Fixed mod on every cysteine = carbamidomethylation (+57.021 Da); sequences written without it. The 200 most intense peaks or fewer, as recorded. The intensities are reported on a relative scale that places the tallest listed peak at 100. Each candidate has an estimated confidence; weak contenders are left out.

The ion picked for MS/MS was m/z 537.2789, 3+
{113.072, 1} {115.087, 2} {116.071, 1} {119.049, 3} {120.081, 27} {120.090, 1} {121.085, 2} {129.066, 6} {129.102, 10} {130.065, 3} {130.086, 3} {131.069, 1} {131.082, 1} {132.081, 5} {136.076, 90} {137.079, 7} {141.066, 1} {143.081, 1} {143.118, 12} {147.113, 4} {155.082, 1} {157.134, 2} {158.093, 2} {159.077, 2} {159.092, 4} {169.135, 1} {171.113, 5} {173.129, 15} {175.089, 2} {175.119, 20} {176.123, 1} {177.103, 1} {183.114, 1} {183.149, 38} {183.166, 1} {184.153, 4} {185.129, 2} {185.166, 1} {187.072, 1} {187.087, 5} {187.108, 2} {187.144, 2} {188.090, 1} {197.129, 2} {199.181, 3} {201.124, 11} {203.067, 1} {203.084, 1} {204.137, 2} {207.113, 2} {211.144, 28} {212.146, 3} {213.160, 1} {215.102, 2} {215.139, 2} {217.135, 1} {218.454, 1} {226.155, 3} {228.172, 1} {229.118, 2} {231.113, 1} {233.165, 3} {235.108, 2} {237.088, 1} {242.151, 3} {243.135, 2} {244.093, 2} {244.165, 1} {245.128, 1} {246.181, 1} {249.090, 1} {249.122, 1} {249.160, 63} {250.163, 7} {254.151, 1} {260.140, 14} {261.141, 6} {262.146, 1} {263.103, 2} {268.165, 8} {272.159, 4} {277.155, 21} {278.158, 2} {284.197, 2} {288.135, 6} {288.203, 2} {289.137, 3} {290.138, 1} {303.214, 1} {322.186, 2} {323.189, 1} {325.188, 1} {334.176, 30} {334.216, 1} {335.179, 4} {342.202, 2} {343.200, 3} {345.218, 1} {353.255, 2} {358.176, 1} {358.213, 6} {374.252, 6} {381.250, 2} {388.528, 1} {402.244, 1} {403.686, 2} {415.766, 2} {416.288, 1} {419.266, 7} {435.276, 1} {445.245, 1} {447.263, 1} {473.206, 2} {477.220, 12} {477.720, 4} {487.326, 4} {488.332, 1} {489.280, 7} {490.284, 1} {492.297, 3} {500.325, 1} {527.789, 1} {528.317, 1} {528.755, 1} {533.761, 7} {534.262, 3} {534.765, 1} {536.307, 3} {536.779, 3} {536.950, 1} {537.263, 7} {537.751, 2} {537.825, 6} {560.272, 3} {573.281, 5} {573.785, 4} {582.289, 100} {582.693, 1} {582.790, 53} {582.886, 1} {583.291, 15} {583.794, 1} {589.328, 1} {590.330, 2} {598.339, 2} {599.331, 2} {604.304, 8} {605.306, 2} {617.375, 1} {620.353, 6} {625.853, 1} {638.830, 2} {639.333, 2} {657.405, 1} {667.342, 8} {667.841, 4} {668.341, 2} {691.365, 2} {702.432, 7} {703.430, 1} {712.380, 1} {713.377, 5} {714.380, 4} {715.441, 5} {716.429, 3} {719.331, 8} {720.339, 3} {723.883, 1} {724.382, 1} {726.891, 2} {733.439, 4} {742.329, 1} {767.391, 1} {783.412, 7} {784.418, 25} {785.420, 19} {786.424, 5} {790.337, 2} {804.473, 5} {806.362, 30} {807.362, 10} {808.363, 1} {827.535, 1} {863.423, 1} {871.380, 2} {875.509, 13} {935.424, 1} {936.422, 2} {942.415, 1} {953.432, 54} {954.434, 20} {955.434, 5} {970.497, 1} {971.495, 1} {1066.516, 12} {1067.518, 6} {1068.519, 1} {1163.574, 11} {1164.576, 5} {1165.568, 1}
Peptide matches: {"YLGLPLFSDDDAKR": "almost certain, 99%"}
Elemental formula: C73H112N18O23
Calculated monoisotopic mass: 1608.8148 Da
Matched intensity: 69%
Cleavages seen: 13 of 13
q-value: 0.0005
Cleavage: one end was not made by the enzyme
Stretches of unproven order: none
Annotation:
m/z 120.081: Imm-F
m/z 121.085: Imm-F isotope
m/z 136.076: Imm-Y
m/z 137.079: Imm-Y isotope
m/z 143.118: internal-LG-CO
m/z 158.093: y1-NH3
m/z 159.077: internal-DA-CO
m/z 171.113: internal-LG
m/z 175.119: y1
m/z 176.123: y1 isotope
m/z 183.149: internal-LP-CO
m/z 184.153: internal-LP-CO isotope
m/z 187.072: internal-DA
m/z 203.067: internal-SD
m/z 207.113: internal-FS-CO
m/z 211.144: internal-LP
m/z 212.146: internal-LP isotope
m/z 235.108: internal-FS
m/z 249.160: a2
m/z 250.163: a2 isotope
m/z 268.165: internal-GLP
m/z 277.155: b2
m/z 278.158: b2 isotope
m/z 284.197: internal-LGL
m/z 303.214: y2
m/z 334.176: b3
m/z 335.179: b3 isotope
m/z 358.213: internal-PLF
m/z 374.252: y3
m/z 381.250: internal-LGLP
m/z 403.686: y7++
m/z 419.266: a4
m/z 445.245: internal-PLFS
m/z 447.263: b4
m/z 477.220: y8++
m/z 477.720: y8++ isotope
m/z 489.280: y4
m/z 490.284: y4 isotope
m/z 533.761: y9++
m/z 534.262: y9++ isotope
m/z 534.765: y9++ 2nd isotope
m/z 560.272: internal-PLFSD
m/z 573.281: y10-H2O++
m/z 573.785: y10-H2O++ isotope
m/z 582.289: y10++
m/z 582.790: y10++ isotope
m/z 583.291: y10++ 2nd isotope
m/z 583.794: y10++ 3rd isotope
m/z 604.304: y5
m/z 605.306: y5 isotope
m/z 638.830: y11++
m/z 639.333: y11++ isotope
m/z 667.342: y12++
m/z 667.841: y12++ isotope
m/z 668.341: y12++ 2nd isotope
m/z 719.331: y6
m/z 720.339: y6 isotope
m/z 723.883: y13++
m/z 724.382: y13++ isotope
m/z 804.473: b7
m/z 806.362: y7
m/z 807.362: y7 isotope
m/z 808.363: y7 2nd isotope
m/z 935.424: y8-H2O
m/z 953.432: y8
m/z 954.434: y8 isotope
m/z 955.434: y8 2nd isotope
m/z 1066.516: y9
m/z 1067.518: y9 isotope
m/z 1068.519: y9 2nd isotope
m/z 1163.574: y10
m/z 1164.576: y10 isotope

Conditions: Protease for the digest: trypsin. Mass spectrometer: Q Exactive. Fragmentation method: HCD.